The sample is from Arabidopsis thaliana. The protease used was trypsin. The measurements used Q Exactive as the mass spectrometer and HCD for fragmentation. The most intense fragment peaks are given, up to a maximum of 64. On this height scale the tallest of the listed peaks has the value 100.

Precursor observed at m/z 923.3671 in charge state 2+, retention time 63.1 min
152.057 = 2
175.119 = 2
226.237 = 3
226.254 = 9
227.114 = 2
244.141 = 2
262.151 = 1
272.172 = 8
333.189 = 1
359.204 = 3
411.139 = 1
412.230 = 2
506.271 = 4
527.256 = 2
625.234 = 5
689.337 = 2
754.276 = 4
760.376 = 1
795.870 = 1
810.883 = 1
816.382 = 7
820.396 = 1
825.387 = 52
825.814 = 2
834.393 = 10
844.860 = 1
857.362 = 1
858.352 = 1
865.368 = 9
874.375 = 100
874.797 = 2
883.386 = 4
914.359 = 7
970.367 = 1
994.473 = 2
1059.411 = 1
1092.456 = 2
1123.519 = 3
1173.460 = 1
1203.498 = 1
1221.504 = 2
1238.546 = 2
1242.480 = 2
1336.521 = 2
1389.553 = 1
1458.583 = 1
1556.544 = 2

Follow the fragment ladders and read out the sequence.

Precursor (2+) at m/z 923.3671: neutral mass 1844.720 Da.

The y series is read from the C-terminus and starts from water plus a proton (19.018):
y1 175.119: +156.101 = R
y2 272.172: +97.053 = P
y3 359.204: +87.032 = S
y4 506.271: +147.067 = F
y? 858.352: +352.081 = a gap, not read here
y? 1092.456: +234.104 = maybe A + Y, or F + S, or H + P; order not shown
y? 1221.504: +129.048 = E
y? 1336.521: +115.017 = D
What is left from the last y ion to MH+: 509.21 = a gap, not read here

b fragments, read from the N-terminus, starting with one proton (1.007):
b2 244.141: +243.134 = maybe D + K, or R + S; order not shown
b3 411.139: +166.998 = S(+79.97)
b5 625.234: +214.095 = maybe D + V; order not shown
b6 754.276: +129.042 = E
b? 1059.411: +305.135 = a gap, not read here
b? 1173.460: +114.049 = N

Joining the ladders at b 411.139 and y 1336.521: 99.07 = V
Joining the ladders at b 1059.411 and y 858.352: 71.03 = A
Joining the ladders at b 1173.460 and y 506.271: 167.00 = S(+79.97)

Partial sequence: [243.134]S(ph)VDE[234.104]ANS(ph)FSPR.

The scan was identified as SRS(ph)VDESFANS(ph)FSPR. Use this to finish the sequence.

SR weighs 243.133, for the gap of 243.134.
SF weighs 234.100, for the gap of 234.104.
Peptide mass: 1844.713 Da (calculated).

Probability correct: 98%
Fragment annotation: y1 175.12; b2-NH3 227.11; b2 244.14; y2 272.17; y3 359.20; b3 411.14; b4-H3PO4 412.23; y4 506.27; b5-H3PO4 527.26; b5 625.23; y6-H3PO4 689.34; b6 754.28; y7-H3PO4 760.38; y7 858.35; precursor-H3PO4^2 874.38; precursor-H2O^2 914.36; b8-H2O 970.37; y9-H3PO4 994.47; b9 1059.41; y9 1092.46; y10-H3PO4 1123.52; b10 1173.46; y10 1221.50; y11-H3PO4 1238.55; b11-H3PO4 1242.48; y11 1336.52; b12-H3PO4 1389.55; b13-H2O 1556.54